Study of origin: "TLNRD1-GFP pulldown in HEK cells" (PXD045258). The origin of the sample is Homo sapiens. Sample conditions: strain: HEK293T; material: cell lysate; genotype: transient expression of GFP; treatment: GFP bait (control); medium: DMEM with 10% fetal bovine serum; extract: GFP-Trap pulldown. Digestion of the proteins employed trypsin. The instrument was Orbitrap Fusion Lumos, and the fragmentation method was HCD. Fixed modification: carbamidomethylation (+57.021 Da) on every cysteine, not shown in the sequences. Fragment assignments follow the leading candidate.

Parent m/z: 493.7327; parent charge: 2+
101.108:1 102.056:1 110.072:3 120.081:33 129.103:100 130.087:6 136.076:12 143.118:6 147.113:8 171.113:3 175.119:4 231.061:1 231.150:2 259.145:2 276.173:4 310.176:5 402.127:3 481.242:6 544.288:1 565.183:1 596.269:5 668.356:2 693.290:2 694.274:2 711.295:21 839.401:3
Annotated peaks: [(129.103, "y1-18"), (120.081, "imm F"), (711.295, "y6"), (136.076, "imm Y"), (147.113, "y1"), (130.087, "y1-17"), (481.242, "y4"), (596.269, "y5"), (310.176, "y2"), (276.173, "b2"), (839.401, "y7"), (402.127, "int(DDGN)"), (694.274, "y6-17"), (693.290, "y6-18"), (259.145, "b2-17"), (101.108, "imm K"), (231.061, "int(DD)")]
Matches:
  FKDDGNYK (0.99)
Mods: none | Molecular formula: C44H63N11O15 | Precursor mass error: +0.3 ppm | Bond coverage: 6 of 7 | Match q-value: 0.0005 | From protein: Green fluorescent protein (GFP, P42212) | Position in protein: 100-107 | Species: Aequorea victoria | Observed mass: 985.451 Da | Order not fixed by the main ion series: G5-N6